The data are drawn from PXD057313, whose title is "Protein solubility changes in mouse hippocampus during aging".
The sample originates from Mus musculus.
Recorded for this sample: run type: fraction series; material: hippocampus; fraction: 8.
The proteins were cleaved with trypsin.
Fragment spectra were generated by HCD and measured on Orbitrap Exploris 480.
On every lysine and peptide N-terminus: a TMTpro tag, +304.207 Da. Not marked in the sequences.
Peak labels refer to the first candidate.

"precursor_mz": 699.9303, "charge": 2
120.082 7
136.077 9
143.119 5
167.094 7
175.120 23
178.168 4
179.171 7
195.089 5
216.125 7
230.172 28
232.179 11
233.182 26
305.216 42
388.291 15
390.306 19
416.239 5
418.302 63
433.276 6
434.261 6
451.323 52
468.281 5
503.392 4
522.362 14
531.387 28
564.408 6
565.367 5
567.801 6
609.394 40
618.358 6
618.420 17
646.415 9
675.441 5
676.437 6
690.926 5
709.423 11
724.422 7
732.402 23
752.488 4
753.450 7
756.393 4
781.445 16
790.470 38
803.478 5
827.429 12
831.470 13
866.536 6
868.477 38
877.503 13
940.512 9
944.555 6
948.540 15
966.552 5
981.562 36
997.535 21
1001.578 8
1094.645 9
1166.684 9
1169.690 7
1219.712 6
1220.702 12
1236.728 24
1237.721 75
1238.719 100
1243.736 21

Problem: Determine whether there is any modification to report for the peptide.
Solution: None.

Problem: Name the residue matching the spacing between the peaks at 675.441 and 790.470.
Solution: For a gap of 115.029, the match is aspartate (D), with residue mass 115.027.

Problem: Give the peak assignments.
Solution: 451.323 y1; 522.362 y2; 609.394 y3; 724.422 y4; 781.445 y5; 868.477 y6; 981.562 y7; 418.302 b1; 531.387 b2; 618.420 b3; 675.441 b4; 790.470 b5; 877.503 b6; 948.540 b7; 390.306 a1; 503.392 a2; 690.926 p-H2O 2+; 305.216 tag ion

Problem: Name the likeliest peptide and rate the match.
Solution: LLSGDSAK [high]

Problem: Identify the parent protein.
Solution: Elongin-A (Eloa, Q8CB77), residues 278 to 285.